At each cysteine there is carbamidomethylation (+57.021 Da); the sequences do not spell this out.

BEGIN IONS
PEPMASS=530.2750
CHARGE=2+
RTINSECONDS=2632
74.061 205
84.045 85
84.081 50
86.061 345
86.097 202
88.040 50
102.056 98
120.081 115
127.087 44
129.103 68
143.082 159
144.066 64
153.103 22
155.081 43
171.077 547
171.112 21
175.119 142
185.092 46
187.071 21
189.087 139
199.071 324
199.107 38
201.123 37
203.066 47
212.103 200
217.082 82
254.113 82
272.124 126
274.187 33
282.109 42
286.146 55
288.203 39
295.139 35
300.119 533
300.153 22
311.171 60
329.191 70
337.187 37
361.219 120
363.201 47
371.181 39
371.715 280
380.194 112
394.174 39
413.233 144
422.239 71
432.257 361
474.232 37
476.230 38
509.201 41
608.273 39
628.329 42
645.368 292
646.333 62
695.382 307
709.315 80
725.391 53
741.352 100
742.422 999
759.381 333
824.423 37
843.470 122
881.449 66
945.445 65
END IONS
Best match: DTTPNVASVR
Conf.: 0.99
Other candidates: none
Modifications: none | Calculated monoisotopic mass: 1058.5356 Da | Backbone bonds with an ion: 7 of 9 | Protein: Platelet glycoprotein Ib alpha chain (Gp1ba, O35930) | Residues: 254-263 | Observed mass: 1058.535 Da | Order not fixed by the main ion series: D1-T2, N5-V6
Peak labels: 74.06 T immonium, 88.04 a1, 171.11 internal VA, 175.12 y1, 189.09 a2, 199.07 b2-H2O, 199.11 internal TP, 212.10 internal PN, 217.08 b2, 274.19 y2, 300.12 b3-H2O, 311.17 internal PNV, 361.22 y3, 363.20 y7-NH3++, 371.72 y7++, 413.23 y8-H2O++, 422.24 y8++, 432.26 y4, 645.37 y6, 725.39 y7-NH3, 742.42 y7, 843.47 y8

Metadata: Biological source: Mus musculus. Sample conditions: material: inferior vena cava tissue; time: postoperative day 7. Digestion protease: trypsin. The spectra were recorded on Q Exactive HF.